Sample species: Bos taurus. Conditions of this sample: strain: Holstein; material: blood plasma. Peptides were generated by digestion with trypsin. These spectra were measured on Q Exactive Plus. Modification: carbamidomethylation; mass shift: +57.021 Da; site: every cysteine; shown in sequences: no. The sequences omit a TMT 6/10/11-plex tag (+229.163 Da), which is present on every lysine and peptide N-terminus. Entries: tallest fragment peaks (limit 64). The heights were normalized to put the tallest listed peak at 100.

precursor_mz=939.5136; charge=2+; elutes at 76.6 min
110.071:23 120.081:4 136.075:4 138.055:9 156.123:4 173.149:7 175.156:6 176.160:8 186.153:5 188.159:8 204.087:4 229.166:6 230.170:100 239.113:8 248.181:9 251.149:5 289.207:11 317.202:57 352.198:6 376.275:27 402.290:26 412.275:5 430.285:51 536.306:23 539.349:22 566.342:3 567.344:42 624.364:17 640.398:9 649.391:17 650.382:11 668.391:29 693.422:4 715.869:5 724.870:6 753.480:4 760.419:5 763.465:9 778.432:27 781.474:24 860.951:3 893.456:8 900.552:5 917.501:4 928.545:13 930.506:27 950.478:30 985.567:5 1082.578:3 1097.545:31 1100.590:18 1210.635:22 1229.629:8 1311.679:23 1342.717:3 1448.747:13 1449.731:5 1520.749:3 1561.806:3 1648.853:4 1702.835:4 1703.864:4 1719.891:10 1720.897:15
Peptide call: SLHTLFGDELCK
Match confidence: very strong, 99%
Other contenders: none
Modified residues: only the fixed ones | Chemical formula: C78[13C]8H138N18[15N]2O24S | Precursor mass error: +0.2 ppm | Matched intensity: 84% | Species: Bos taurus | Precursor neutral mass: 1877.013 Da | Stretches of unproven order: none
What each peak is:
- 376.275: y1 +K
- 536.306: y2 +C
- 649.391: y3 +L
- 778.432: y4 +E
- 893.456: y5 +D
- 950.478: y6 +G
- 1097.545: y7 +F
- 1210.635: y8 +L
- 1311.679: y9 +T
- 1448.747: y10 +H
- 724.870: y10++
- 1561.806: y11 +L
- 317.202: b1 +S
- 430.285: b2 +L
- 567.344: b3 +H
- 668.391: b4 +T
- 781.474: b5 +L
- 928.545: b6 +F
- 985.567: b7 +G
- 1100.590: b8 +D
- 1229.629: b9 +E
- 1342.717: b10 +L
- 760.419: y4-H2O
- 715.869: y10-H2O++
- 412.275: b2-H2O
- 650.382: b4-H2O
- 763.465: b5-H2O
- 1082.578: b8-H2O
- 289.207: a1
- 402.290: a2
- 539.349: a3
- 640.398: a4
- 753.480: a5
- 900.552: a6
- 930.506: precursor-H2O++
- 239.113: HT internal
- 251.149: LH internal
- 352.198: LHT internal
- 110.071: immonium H
- 120.081: immonium F
- 230.170: tag ion